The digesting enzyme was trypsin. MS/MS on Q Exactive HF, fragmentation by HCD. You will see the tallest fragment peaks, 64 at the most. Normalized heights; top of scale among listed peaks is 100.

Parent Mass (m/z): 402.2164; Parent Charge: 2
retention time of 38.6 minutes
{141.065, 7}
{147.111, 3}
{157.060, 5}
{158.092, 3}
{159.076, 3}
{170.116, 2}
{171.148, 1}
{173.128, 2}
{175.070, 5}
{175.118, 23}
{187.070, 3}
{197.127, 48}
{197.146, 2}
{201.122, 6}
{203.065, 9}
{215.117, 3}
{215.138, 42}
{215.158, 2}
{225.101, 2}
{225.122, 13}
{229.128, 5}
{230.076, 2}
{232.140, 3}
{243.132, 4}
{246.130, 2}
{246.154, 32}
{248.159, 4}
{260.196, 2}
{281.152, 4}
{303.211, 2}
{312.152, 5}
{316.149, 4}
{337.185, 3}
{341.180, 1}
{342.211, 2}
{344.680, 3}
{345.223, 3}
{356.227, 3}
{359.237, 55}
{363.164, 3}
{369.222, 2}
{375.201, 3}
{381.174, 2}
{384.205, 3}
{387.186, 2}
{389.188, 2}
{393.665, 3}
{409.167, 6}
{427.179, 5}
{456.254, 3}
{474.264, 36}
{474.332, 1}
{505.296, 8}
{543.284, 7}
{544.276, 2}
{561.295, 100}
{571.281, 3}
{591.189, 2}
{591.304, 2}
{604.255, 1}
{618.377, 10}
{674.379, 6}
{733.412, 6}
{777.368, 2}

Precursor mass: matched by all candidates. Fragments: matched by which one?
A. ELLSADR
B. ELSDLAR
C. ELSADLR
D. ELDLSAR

B fits best.

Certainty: 95%
Fragment matches:
y1-NH3: 158.09
internal LS-CO: 173.13
internal SD-CO: 175.07
y1: 175.12
internal LS: 201.12
internal SD: 203.07
a2: 215.14
b2-H2O: 225.12
y2-NH3: 229.13
b2: 243.13
y2: 246.15
y5++: 281.15
b3-H2O: 312.15
internal LSD: 316.15
y3-NH3: 342.21
y3: 359.24
internal SDLA: 387.19
b4-H2O: 427.18
y4-H2O: 456.25
y4: 474.26
y5-H2O: 543.28
y5: 561.30
y6: 674.38